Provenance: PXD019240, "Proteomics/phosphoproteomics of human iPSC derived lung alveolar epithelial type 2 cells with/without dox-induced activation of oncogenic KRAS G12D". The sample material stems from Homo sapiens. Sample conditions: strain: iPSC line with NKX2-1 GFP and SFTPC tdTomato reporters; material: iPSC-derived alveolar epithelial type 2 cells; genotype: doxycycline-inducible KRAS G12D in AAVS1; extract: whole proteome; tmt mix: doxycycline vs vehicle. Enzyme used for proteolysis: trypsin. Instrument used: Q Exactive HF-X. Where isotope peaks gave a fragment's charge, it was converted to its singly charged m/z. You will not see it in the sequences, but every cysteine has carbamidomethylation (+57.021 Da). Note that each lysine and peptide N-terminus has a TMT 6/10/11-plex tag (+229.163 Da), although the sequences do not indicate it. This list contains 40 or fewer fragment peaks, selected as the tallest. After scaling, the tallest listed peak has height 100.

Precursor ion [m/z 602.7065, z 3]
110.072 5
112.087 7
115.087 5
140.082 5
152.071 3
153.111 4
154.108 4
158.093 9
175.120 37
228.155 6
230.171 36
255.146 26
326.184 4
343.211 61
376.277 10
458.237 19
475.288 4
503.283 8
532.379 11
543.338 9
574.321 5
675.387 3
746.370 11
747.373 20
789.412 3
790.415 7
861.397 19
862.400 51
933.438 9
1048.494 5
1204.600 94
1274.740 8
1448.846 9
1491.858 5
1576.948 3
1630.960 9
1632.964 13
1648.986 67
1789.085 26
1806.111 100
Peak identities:
112.087 → Imm-R-NH3
230.171 → tag ion
376.277 → y1
532.379 → y2
1274.740 → b8
1806.111 → prec
Top hit: ESVKGSLDRK (confidence 0.60)
Precursor neutral mass: 1805.098 Da